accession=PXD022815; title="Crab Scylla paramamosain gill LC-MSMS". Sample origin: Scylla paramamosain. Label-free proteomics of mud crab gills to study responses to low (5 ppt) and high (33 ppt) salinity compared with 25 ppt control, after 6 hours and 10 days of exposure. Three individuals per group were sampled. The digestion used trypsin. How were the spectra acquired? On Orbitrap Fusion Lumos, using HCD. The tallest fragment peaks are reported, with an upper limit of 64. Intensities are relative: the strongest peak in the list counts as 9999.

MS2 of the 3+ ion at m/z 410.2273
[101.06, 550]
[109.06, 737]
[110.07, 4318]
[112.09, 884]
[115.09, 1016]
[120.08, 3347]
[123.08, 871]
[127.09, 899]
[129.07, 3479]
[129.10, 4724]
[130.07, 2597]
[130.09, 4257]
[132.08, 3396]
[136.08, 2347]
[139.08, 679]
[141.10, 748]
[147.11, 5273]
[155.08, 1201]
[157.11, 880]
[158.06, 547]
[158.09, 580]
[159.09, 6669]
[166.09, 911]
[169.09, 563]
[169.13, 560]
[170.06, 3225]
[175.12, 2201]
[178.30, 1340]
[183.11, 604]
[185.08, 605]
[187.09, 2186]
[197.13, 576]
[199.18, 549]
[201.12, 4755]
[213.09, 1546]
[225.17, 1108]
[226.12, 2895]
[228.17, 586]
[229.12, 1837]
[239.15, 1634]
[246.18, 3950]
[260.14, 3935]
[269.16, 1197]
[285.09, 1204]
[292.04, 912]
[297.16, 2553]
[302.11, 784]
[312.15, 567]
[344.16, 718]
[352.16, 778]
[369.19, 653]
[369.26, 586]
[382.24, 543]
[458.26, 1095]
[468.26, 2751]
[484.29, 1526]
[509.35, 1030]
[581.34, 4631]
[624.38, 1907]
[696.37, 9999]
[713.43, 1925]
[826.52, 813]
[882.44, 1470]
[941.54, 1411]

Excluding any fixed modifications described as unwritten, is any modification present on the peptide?
No, none.

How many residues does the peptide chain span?
Peptide length = 10 residues.

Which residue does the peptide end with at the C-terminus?
Lysine, written K.

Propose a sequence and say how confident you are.
TWDLVRPDVK
Reliability: 98%

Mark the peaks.
159.09 -> imm W, 147.11 -> y1, 129.10 -> y1-H2O, 130.09 -> y1-NH3, 246.18 -> y2, 260.14 -> a2, 468.26 -> internal-VRPD, 713.43 -> y6, 484.29 -> internal-DLVR, 941.54 -> y8, 458.26 -> y4, 112.09 -> imm R-NH3, 826.52 -> y7, 369.19 -> internal-RPD, 369.26 -> internal-LVR, 228.17 -> y2-H2O, 312.15 -> internal-PDV

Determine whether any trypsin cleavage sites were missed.
Zero missed sites.